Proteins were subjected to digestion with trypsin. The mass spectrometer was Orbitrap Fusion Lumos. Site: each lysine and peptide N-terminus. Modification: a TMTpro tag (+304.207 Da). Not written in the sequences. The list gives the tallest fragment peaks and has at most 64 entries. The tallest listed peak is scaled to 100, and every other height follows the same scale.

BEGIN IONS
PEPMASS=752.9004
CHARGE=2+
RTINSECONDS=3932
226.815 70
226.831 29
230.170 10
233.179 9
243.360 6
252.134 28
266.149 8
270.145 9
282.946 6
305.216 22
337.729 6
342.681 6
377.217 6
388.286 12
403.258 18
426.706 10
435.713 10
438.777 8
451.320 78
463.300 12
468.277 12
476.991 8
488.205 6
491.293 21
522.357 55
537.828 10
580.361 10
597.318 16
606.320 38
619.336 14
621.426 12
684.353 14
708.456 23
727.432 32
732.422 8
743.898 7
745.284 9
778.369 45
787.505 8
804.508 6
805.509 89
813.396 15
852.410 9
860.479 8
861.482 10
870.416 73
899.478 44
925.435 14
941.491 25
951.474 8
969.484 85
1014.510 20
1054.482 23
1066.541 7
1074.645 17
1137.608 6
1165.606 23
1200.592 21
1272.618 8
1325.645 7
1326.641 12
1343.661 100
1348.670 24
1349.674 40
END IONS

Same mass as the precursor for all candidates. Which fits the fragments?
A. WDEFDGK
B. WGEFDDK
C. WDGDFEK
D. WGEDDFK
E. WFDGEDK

Best fit: C

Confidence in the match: very strong, 98%
Explained peaks: 305.216: whole tag, 451.320: y1, 463.300: a1, 491.293: b1, 580.361: y2, 606.320: b2, 727.432: y3, 743.898: precursor-H2O^2+, 778.369: b4, 899.478: y5, 925.435: b5, 1014.510: y6, 1054.482: b6